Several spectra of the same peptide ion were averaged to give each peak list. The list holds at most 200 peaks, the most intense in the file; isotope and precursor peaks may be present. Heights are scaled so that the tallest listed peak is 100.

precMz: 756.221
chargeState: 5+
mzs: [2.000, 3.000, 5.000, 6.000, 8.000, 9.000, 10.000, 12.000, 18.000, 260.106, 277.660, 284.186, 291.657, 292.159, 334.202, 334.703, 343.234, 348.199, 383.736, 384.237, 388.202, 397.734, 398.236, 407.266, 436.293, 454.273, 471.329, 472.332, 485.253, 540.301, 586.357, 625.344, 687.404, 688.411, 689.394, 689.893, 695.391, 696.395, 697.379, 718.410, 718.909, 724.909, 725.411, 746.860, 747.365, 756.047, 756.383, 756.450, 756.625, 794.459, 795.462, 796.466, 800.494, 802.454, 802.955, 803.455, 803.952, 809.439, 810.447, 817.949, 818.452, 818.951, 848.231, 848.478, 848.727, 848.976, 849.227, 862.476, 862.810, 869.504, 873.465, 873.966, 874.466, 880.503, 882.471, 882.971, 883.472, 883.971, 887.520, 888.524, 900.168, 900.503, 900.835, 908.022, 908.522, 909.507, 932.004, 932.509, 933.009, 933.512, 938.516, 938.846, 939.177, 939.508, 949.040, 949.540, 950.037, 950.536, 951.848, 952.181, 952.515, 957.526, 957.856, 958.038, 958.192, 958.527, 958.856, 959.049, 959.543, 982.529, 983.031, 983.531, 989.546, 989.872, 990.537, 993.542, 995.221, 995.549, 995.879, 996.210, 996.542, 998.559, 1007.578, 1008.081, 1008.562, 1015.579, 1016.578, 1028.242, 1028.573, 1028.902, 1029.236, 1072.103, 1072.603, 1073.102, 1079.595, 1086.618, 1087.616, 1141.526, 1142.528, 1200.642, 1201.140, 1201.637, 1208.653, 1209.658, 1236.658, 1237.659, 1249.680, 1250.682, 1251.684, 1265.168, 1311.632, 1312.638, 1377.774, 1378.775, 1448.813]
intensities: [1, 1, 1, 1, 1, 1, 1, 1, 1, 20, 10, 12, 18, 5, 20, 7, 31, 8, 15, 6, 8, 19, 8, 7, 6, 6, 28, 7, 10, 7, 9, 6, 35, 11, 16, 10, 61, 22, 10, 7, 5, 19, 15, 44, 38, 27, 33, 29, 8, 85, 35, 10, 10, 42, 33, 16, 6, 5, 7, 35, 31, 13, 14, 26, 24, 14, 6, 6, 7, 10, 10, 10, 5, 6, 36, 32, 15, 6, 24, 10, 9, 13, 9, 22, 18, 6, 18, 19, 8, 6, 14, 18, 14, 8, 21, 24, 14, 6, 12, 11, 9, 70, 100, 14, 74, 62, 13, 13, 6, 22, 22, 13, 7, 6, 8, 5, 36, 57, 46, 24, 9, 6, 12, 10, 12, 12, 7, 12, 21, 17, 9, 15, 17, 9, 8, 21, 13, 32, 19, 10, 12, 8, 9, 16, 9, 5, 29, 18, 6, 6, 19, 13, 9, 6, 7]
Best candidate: C(+57.02)VKPPIVIGDISRPAPITVEWAKYAQSLTDKPVK
Certainty: near certain, 99%
Modifications: carbamidomethylation on C1 | Chemical formula: C173H282N44O48S | Intensity explained: 73% | Bond coverage: 27 of 33 | Organism: Escherichia coli | Residues the ladder does not order: C1-V2, S12-R13, P14-A15, P16-I17, P32-K34
Fragment matches: b2 (260.106), b5^2 (291.657), b5^2 iso1 (292.159), y3 (343.234), b6^2 (348.199), b3 (388.202), b7^2 (397.734), b7^2 iso1 (398.236), internal PPIV (407.266), internal KPPI (436.293), b8^2 (454.273), y4 (471.329), y4 iso1 (472.332), b4 (485.253), b10^2 (540.301), y5 (586.357), y11^2 (625.344), y6 (687.404), y6 iso1 (688.411), y12^2 (689.394), y12^2 iso1 (689.893), b6 (695.391), b6 iso1 (696.395), b13^2 (718.410), b13^2 iso1 (718.909), y13^2 (724.909), y13^2 iso1 (725.411), b7 (794.459), b7 iso1 (795.462), b7 iso2 (796.466), y7 (800.494), b15^2 (802.454), b15^2 iso1 (802.955), b15^2 iso2 (803.455), b15^2 iso3 (803.952), y14-17^2 (809.439), y14^2 (817.949), y14^2 iso1 (818.452), y14^2 iso2 (818.951), y23^3 (862.476), y23^3 iso1 (862.810), y8-18 (869.504), y15-18^2 (873.465), y15-18^2 iso1 (873.966), y15-18^2 iso2 (874.466), y15^2 (882.471), y15^2 iso1 (882.971), y15^2 iso2 (883.472), y15^2 iso3 (883.971), y8 (887.520), y8 iso1 (888.524), y24^3 (900.168), y24^3 iso1 (900.503), y24^3 iso2 (900.835), y16^2 (932.004), y16^2 iso1 (932.509), y16^2 iso2 (933.009), y16^2 iso3 (933.512), y25^3 (938.516), y25^3 iso1 (938.846), y25^3 iso2 (939.177), y25^3 iso3 (939.508), b18-18^2 (949.040), b18-18^2 iso1 (949.540), b18-18^2 iso2 (950.037), b18-18^2 iso3 (950.536), y26^3 (957.526), y26^3 iso1 (957.856), y26^3 iso2 (958.192), y26^3 iso3 (958.527), y17^2 (982.529), y17^2 iso1 (983.031), y17^2 iso2 (983.531), y27^3 (995.221), y27^3 iso1 (995.549), y27^3 iso2 (995.879), y27^3 iso3 (996.210), y9-17 (998.559), b19^2 (1007.578), b19^2 iso1 (1008.081), y9 (1015.579), y9 iso1 (1016.578), y28^3 (1028.242), y28^3 iso1 (1028.573), y28^3 iso2 (1028.902), y28^3 iso3 (1029.236), b20^2 (1072.103), b20^2 iso1 (1072.603), b20^2 iso2 (1073.102), b10 (1079.595), y10 (1086.618), y10 iso1 (1087.616), y11 (1249.680), y11 iso1 (1250.682), y11 iso2 (1251.684), y12 (1377.774), y12 iso1 (1378.775), y13 (1448.813)

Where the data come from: The sample derives from Escherichia coli. Fragmentation used: HCD.